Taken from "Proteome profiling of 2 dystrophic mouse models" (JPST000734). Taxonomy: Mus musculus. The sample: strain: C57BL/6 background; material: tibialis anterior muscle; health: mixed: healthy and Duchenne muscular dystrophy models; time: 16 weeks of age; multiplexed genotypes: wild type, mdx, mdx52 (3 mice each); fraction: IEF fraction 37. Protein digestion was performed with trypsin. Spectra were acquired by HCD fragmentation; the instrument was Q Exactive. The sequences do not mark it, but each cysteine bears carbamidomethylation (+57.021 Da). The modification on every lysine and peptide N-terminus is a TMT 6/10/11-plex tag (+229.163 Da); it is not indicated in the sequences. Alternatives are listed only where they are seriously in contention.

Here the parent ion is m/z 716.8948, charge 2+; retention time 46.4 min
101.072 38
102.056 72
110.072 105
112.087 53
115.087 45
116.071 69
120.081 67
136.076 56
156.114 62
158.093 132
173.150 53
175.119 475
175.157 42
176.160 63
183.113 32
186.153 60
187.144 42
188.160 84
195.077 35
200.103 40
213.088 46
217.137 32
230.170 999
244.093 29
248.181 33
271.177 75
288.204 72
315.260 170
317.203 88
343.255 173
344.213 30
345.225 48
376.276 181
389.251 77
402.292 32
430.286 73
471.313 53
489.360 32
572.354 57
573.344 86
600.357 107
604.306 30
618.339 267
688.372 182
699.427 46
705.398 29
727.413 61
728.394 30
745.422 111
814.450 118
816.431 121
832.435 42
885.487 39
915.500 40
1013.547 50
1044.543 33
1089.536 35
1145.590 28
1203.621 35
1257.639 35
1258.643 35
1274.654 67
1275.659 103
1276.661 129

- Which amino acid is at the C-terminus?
  Residue: arginine (R).

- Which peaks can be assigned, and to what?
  {"y1 +R": 175.119, "y2 +L": 288.204, "y3 +T": 389.251, "y6 +QVE": 745.422, "b1 +S": 317.203, "b2 +L": 430.286, "b3 +E(me)": 573.344, "b4 +D": 688.372, "b5 +Q": 816.431, "b6 +V": 915.500, "b7 +E": 1044.543, "b8 +T": 1145.590, "y1-NH3": 158.093, "y2-NH3": 271.177, "y6-H2O": 727.413, "y6-NH3": 728.394, "a2": 402.292, "imm. Q": 101.072, "imm. E": 102.056, "imm. R-NH3": 112.087, "tag ion": 230.170}

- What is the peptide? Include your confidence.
  SLE(me)DQVETLR
Estimated confidence: 90%

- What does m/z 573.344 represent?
  The peak at m/z 573.344 is assigned to b3, which represents the first 3 residues (SLE), charge 1+.

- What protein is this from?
  Glucosidase 2 subunit beta (Prkcsh, O08795), residues 168 to 177.

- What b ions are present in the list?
  b1, b2, b3, b4, b5, b6, b7 and b8.

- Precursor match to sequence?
  Calculation gives m/z 716.8959, hence an error of -1.5 ppm.